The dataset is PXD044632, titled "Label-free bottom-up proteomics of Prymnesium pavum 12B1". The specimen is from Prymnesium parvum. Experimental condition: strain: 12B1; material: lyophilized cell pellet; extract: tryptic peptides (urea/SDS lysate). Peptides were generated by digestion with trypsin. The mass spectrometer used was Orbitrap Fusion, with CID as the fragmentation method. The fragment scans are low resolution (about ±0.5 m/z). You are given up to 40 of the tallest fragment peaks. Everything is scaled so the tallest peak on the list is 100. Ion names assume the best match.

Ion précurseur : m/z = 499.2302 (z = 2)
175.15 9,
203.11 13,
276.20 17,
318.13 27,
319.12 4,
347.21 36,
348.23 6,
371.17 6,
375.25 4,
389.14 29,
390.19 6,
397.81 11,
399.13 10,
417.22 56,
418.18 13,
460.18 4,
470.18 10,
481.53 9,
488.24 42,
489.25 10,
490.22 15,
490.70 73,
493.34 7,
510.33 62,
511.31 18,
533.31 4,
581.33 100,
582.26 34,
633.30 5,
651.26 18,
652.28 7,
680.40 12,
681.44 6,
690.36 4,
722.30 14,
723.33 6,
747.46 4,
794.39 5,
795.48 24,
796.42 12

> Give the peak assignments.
{"276.20": "y2 +TR", "347.21": "y3 +A", "510.33": "y4 +Y", "581.33": "y5 +A", "680.40": "y6 +V", "795.48": "y7 +D", "203.11": "b2 +SD", "318.13": "b3 +D", "417.22": "b4 +V", "488.24": "b5 +A", "651.26": "b6 +Y", "722.30": "b7 +A", "493.34": "y4-NH3", "399.13": "b4-H2O", "470.18": "b5-H2O", "633.30": "b6-H2O", "460.18": "a5", "175.15": "y1 or a2", "490.22": "precursor-H2O(2+)", "418.18": "b4 13C", "489.25": "b5 13C", "511.31": "y4 13C", "582.26": "y5 13C", "652.28": "b6 13C", "681.44": "y6 13C", "723.33": "b7 13C", "796.42": "y7 13C"}

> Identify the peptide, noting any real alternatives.
SDDVAYATR
Conf.: very strong

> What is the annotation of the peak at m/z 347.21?
It is y3 at m/z 347.21: the last 3 residues (ATR), charge 1+.

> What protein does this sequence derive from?
Uroporphyrinogen decarboxylase (AB1Y20_009856, A0AB34K2Q5), residues 50 to 58.